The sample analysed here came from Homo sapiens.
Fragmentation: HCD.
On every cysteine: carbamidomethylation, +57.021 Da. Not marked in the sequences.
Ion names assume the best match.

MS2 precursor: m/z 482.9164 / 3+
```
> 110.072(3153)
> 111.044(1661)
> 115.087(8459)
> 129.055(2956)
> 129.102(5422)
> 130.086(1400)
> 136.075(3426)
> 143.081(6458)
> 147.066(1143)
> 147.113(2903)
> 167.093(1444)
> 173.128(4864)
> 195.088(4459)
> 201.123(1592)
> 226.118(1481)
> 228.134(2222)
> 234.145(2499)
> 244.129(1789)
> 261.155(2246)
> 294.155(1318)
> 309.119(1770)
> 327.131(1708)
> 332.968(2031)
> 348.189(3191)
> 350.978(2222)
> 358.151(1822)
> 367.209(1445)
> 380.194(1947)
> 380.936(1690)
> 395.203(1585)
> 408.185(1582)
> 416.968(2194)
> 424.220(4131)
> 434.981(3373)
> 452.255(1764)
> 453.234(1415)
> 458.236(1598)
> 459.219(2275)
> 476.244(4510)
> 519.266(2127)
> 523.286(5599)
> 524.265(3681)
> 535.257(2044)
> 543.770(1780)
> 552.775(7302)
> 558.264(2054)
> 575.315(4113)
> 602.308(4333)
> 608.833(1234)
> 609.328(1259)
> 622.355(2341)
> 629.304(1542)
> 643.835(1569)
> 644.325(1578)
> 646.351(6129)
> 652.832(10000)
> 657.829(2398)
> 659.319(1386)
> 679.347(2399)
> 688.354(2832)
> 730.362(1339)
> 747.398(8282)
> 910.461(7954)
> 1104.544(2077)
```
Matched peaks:
110.07	immonium H
115.09	a2
129.10	y1-H2O
130.09	y1-NH3
136.08	immonium Y
143.08	b2
147.11	y1
167.09	internal GH-CO
173.13	internal TV-CO
195.09	internal GH
201.12	internal TV
226.12	b3-H2O
228.13	internal VQ
234.15	y2
244.13	b3
294.16	internal VGH
348.19	y3
358.15	internal GHY
395.20	internal TVGH
458.24	y4-H2O
459.22	y4-NH3
476.24	y4
519.27	b6-H2O
524.27	y9(2+)
543.77	y10-H2O(2+)
552.78	y10(2+)
575.32	y5
602.31	y11(2+)
644.33	y12-NH3(2+)
646.35	y6
652.83	y12(2+)
679.35	y13-H2O(2+)
688.35	y13(2+)
747.40	y7
910.46	y8
1104.54	y10
Candidate: AATVGHYTAVQNSK (99%)
PTMs: none
Elemental formula: C62H99N19O21
Precursor error: +0.7 ppm
Share of listed intensity explained: 70%
Bond coverage: 13 of 13
Species: Homo sapiens
Measured neutral mass: 1445.727 Da